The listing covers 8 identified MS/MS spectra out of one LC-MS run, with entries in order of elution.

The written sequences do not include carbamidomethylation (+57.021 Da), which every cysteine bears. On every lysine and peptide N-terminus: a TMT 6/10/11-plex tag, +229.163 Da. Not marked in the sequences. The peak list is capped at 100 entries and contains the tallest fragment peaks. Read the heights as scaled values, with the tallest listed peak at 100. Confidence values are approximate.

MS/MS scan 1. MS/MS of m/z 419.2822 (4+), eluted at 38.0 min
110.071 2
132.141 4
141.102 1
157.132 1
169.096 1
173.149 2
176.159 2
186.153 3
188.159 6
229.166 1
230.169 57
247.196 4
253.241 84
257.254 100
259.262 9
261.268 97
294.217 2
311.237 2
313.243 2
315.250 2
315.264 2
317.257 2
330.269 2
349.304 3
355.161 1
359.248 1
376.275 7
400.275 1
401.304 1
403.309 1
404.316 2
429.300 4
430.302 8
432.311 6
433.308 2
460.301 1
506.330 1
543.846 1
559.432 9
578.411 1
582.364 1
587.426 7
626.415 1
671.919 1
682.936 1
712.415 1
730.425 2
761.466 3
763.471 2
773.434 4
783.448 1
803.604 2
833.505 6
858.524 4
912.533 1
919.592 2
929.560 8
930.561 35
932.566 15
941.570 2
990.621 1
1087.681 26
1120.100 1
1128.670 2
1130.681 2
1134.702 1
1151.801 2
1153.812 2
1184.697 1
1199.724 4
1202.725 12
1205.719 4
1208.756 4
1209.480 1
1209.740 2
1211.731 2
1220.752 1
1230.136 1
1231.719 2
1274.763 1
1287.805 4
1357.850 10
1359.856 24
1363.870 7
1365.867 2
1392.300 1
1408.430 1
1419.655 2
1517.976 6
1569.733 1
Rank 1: KPAGEKK (90%)
Matched intensity: 17%
Bonds covered: 5 of 6
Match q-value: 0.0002
Order not shown by the fragments: G4-E5
Peak identities:
intact tag 230.169
y6 1087.681
a1 559.432
y1 376.275
b1 587.426
b1^2 294.217
y4 919.592
b5 941.570
y5 990.621
y4^2 460.301
y1-NH3 359.248

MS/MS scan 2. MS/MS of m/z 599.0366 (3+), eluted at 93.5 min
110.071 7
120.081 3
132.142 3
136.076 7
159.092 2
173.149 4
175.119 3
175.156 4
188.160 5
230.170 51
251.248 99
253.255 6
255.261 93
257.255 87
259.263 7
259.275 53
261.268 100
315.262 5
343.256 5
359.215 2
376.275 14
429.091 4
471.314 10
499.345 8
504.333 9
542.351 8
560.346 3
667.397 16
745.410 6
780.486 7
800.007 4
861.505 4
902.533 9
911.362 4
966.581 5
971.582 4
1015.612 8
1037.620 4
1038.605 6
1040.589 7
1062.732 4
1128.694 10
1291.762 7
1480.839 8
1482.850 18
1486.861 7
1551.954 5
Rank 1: EKGELLYQK (90%)
Matched intensity: 19%
Bonds covered: 6 of 8
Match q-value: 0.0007
Order not shown by the fragments: K2-E4
Peak identities:
intact tag 230.170
y3 667.397
y1 376.275
b6 1128.694
y2 504.333
b4 902.533
b5 1015.612
y4 780.486
b7 1291.762
Y immonium 136.076
b1 359.215

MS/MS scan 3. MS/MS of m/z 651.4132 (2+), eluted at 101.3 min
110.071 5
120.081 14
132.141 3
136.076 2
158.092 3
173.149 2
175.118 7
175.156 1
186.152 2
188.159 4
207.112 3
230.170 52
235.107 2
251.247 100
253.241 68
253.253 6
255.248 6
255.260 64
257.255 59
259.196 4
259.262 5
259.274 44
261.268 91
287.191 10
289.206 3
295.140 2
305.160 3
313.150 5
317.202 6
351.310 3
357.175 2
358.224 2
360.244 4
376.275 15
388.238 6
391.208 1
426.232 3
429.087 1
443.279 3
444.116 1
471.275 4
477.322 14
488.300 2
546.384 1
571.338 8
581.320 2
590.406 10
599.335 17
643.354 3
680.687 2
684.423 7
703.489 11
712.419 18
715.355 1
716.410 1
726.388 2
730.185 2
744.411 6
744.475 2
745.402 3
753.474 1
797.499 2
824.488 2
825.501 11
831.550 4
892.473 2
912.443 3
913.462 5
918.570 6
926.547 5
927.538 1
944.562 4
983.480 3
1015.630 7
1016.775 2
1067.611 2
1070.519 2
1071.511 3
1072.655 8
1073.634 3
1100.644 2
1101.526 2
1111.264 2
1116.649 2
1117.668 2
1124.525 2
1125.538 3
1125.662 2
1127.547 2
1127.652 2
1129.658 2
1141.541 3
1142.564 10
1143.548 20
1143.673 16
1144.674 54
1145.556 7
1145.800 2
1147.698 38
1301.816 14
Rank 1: GPSQLLTK (90%)
Matched intensity: 22%
Bonds covered: 6 of 7
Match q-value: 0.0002
Order not shown by the fragments: P2-S3
Peak identities:
intact tag 230.170
b5 712.419
b4 599.335
y1 376.275
y2 477.322
prec 1301.816
y4 703.489
b6 825.501
y3 590.406
b1 287.191
a4 571.338
y7 1015.630
a5 684.423
b7 926.547
y5 831.550
b3 471.275
a1 259.196
a3 443.279
b4-H2O 581.320

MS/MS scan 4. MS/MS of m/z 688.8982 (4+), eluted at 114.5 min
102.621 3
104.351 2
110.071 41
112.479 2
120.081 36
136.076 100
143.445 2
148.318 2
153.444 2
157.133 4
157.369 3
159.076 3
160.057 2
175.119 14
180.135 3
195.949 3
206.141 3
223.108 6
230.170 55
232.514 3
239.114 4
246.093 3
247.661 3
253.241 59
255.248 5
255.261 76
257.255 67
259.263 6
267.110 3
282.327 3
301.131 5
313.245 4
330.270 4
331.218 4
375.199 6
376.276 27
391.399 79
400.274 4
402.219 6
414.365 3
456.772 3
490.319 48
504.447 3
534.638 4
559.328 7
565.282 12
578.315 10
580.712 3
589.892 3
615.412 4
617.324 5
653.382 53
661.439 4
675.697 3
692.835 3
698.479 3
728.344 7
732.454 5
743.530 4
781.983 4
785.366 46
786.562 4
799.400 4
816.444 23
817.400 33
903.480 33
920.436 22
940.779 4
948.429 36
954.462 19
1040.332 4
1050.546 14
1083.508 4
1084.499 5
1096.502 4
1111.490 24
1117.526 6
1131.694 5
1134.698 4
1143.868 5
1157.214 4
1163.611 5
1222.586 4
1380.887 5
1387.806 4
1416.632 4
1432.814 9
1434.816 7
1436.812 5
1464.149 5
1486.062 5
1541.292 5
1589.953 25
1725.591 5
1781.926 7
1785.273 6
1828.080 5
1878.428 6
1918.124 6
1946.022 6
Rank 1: KTKQDTAEIFSYYNK (98%)
Matched intensity: 33%
Bonds covered: 7 of 14
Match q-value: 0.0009
Order not shown by the fragments: K1-E8
Peak identities:
Y immonium 136.076
intact tag 230.170
y3 653.382
y2 490.319
F immonium 120.081
y5 903.480
y1 376.276
b8 1589.953
y4 816.444
y6 1050.546

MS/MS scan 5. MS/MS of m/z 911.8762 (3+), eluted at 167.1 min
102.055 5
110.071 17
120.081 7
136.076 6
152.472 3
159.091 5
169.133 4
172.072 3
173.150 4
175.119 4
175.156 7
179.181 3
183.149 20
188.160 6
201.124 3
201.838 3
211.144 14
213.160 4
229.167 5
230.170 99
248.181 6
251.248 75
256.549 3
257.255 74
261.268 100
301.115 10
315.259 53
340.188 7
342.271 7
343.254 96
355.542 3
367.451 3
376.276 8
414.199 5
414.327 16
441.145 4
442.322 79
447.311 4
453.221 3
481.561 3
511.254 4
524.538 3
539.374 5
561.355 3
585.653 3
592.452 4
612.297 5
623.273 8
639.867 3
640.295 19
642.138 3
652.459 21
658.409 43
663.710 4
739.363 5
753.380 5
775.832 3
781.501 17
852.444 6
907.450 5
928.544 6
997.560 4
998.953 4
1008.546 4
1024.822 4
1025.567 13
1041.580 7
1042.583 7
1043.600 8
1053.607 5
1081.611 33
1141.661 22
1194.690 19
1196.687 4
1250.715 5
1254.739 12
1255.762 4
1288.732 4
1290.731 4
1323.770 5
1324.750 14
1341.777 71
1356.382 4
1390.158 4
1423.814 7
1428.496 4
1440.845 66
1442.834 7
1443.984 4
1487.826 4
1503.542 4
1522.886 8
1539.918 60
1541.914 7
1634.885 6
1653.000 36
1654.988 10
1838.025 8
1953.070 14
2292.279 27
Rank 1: IVPLENGEIVVSLVNNRPNAK (99%)
Matched intensity: 64%
Bonds covered: 16 of 20
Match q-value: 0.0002
Order not shown by the fragments: N6-E8, V14-N15, N16-R17
Peak identities:
intact tag 230.170
b1 343.254
b2 442.322
y10 1341.777
y11 1440.845
y12 1539.918
a1 315.259
y4 658.409
y13 1653.000
b8 1081.611
y19 2292.279
y8 1141.661
b4 652.459
internal PL-CO 183.149
b9 1194.690
internal PLENGE 640.295
b5 781.501
a2 414.327
internal PL 211.144
y10-NH3 1324.750
y7-NH3 1025.567
y9 1254.739
internal ENG 301.115
y1 376.276
y12-NH3 1522.886
y11-NH3 1423.814
y17^2 1041.580
internal PLE 340.188
y6 928.544
E immonium 102.055
a8 1053.607
b3 539.374
internal LENG 414.199
y10-H2O 1323.770
y2 447.311
internal PLENG 511.254
internal IV 213.160
internal SL 201.124
y3 561.355
internal NG 172.072

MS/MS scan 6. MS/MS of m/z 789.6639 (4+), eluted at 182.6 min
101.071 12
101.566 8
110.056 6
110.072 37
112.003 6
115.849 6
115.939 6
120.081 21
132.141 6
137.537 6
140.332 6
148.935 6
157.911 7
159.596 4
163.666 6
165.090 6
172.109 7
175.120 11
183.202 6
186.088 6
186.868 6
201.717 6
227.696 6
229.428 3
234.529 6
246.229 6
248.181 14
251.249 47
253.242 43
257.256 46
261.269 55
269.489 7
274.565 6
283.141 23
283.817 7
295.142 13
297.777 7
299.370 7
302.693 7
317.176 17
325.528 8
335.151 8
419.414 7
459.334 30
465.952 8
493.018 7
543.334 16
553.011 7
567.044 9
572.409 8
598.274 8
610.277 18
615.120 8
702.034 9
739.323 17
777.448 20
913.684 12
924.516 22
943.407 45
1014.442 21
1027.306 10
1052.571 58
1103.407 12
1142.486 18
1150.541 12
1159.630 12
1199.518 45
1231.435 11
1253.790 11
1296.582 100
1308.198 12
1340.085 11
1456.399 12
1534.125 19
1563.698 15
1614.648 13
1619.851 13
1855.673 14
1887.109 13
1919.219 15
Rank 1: AIEPHFQPNTLIVGLPGQAGFEFQCR (99%)
Matched intensity: 39%
Bonds covered: 12 of 25
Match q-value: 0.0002
Order not shown by the fragments: A1-E3, P4-H5, P8-L15, G17-Q18, G20-F21, F23-Q24
Peak identities:
y11 1296.582
b7 1052.571
y7 943.407
y10 1199.518
H immonium 110.072
internal PGQ 283.141
b6 924.516
y8 1014.442
F immonium 120.081
b5 777.448
y4 610.277
y5 739.323
b3 543.334
Q immonium 101.071
y1 175.120
y2 335.151

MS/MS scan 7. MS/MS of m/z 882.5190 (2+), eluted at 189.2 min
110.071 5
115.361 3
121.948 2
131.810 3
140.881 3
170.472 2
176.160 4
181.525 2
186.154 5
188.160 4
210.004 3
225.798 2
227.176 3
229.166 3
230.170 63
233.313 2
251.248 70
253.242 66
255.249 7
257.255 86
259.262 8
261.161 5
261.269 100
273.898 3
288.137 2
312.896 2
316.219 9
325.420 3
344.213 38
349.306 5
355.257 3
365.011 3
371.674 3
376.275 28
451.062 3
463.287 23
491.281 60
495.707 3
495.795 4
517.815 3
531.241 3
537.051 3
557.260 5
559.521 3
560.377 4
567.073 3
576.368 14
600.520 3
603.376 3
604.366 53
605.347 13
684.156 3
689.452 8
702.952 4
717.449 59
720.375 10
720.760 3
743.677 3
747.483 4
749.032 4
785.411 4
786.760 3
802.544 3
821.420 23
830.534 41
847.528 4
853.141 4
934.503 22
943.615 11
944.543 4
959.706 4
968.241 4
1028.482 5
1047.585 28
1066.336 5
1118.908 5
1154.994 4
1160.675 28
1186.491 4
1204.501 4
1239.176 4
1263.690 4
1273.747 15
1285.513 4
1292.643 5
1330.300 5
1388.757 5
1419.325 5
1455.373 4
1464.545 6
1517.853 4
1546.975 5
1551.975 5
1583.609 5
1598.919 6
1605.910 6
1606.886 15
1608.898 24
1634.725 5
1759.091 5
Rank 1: NFILLLTDNDK (99%)
Matched intensity: 45%
Bonds covered: 9 of 10
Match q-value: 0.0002
Order not shown by the fragments: N9-D10
Peak identities:
intact tag 230.170
b2 491.281
b4 717.449
b3 604.366
b5 830.534
b1 344.213
y1 376.275
y8 1160.675
y7 1047.585
a2 463.287
y5 821.420
y6 934.503
a3 576.368
y3 605.347
b6 943.615
y4 720.375
a1 316.219
a4 689.452
b10 1388.757
internal FI 261.161
internal IL 227.176

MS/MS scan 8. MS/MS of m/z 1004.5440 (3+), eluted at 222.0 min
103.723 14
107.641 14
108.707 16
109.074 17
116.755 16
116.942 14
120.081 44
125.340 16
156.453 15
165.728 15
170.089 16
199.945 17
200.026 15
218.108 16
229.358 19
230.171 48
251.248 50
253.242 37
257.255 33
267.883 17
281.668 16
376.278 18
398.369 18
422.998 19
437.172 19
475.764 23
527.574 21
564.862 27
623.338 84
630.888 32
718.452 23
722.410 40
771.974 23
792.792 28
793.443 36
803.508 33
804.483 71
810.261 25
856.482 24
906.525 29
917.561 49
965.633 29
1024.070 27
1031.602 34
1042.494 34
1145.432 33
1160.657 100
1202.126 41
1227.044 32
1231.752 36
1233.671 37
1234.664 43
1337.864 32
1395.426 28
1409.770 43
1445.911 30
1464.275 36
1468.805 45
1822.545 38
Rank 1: LGLFGSLNEFTSPVSPTELAVSCK (90%)
Matched intensity: 35%
Bonds covered: 10 of 23
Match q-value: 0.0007
Order not shown by the fragments: L1-S6, F10-S15, P16-E18, S22-C23
Peak identities:
b9 1160.657
y3 623.338
b6 804.483
b7 917.561
intact tag 230.171
F immonium 120.081
y9+i 1234.664
y4 722.410
y9 1233.671
y5 793.443
b8 1031.602
y6 906.525
y1 376.278

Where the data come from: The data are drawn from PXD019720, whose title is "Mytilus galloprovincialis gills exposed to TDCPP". Sample organism: Mytilus galloprovincialis. Conditions of this sample: run type: fraction series; material: gills; mixed conditions: control, solvent control (acetone) and TDCPP 10 µg/L at 7 and 28 days; extract: high pH reversed-phase peptide fraction; fraction: fraction 7. Proteins were cut into peptides with trypsin. Instrument = LTQ Orbitrap Elite.